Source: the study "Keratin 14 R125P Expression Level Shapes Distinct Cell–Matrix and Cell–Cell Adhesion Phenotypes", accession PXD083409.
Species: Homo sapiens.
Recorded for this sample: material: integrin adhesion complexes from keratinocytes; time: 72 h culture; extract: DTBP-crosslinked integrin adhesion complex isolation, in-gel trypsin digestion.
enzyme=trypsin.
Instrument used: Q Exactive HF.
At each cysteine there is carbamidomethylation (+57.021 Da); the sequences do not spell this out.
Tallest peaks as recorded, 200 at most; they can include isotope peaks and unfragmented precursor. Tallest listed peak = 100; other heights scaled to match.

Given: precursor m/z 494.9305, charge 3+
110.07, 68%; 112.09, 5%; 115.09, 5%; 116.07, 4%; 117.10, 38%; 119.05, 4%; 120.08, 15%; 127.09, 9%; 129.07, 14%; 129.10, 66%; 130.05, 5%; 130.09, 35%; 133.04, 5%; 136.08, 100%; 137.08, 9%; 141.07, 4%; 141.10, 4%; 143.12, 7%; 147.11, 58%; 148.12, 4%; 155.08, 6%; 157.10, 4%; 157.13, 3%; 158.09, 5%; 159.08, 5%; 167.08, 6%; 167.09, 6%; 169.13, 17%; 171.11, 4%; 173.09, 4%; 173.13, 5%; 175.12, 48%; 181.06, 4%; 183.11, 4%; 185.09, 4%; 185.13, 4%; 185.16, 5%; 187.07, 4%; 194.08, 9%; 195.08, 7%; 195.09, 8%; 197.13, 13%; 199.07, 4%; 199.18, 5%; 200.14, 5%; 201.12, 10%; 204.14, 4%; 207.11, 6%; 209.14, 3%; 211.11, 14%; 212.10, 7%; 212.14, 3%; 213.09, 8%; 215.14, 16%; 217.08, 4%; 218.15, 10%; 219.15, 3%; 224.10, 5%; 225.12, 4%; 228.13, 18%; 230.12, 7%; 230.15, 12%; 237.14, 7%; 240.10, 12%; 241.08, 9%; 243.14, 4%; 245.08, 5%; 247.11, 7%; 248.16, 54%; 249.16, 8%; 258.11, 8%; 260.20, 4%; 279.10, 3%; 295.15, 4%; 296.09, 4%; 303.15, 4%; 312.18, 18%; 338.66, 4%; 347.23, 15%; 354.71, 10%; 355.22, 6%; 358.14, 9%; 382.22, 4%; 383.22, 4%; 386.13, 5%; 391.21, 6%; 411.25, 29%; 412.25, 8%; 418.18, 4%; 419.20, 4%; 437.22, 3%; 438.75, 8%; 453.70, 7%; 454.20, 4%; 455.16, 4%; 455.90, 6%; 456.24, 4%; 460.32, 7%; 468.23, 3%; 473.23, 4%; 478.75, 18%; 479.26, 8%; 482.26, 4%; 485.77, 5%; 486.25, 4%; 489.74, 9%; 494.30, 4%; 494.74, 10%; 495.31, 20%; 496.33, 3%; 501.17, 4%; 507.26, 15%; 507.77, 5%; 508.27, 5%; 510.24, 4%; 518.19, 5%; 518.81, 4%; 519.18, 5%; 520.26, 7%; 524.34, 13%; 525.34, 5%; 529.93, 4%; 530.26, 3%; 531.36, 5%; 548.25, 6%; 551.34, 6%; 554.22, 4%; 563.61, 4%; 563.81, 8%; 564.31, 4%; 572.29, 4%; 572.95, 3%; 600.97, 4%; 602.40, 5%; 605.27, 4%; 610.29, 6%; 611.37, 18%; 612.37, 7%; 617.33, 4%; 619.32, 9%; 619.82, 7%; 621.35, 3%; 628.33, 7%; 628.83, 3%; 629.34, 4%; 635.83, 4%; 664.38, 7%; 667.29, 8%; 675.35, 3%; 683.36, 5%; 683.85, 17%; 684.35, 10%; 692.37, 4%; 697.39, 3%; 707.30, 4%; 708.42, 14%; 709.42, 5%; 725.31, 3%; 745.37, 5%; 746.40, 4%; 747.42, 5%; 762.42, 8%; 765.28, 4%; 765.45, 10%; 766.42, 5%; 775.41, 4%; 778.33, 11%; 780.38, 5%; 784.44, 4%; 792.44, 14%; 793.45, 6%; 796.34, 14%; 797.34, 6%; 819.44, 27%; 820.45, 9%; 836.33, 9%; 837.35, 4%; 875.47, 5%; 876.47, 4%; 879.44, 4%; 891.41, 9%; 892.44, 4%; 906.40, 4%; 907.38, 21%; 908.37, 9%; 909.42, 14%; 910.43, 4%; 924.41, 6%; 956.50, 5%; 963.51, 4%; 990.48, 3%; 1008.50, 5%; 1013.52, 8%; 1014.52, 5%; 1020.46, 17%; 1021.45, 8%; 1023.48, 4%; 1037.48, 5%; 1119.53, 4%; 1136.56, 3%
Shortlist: {"VQELGHGCAALVTK": "very strong"}
PTMs: only the fixed ones | Formula: C63H107N19O20S | Matched intensity: 33% | Bonds covered: 13 of 13 | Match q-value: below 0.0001 | Source protein: Talin-1 (TLN1, Q9Y490) | Location: 1920-1933 | Order not fixed by the main ion series: none
Annotated peaks: 110.07: imm(H), 116.07: y(2)-NH3^2, 129.10: y(1)-H2O, 130.09: y(1)-NH3, 133.04: imm(C(cam)), 147.11: y(1), 148.12: y(1) M+1, 200.14: a(2), 211.11: b(2)-NH3, 228.13: b(2), 230.15: y(2)-H2O, 248.16: y(2), 249.16: y(2) M+1, 347.23: y(3), 460.32: y(4), 478.75: y(9)^2, 479.26: y(9)^2 M+1, 507.26: y(10)^2, 507.77: y(10)^2 M+1, 531.36: y(5), 563.81: y(11)^2, 564.31: y(11)^2 M+1, 602.40: y(6), 619.32: y(12)-H2O^2, 619.82: y(12)-H2O^2 M+1, 628.33: y(12)^2, 628.83: y(12)^2 M+1, 683.36: y(13)-H2O^2, 683.85: y(13)-NH3^2, 684.35: y(13)-NH3^2 M+1, 692.37: y(13)^2, 762.42: y(7), 819.44: y(8), 820.45: y(8) M+1, 956.50: y(9), 1013.52: y(10), 1014.52: y(10) M+1, 1023.48: b(10), 1119.53: b(11)-NH3, 1136.56: b(11)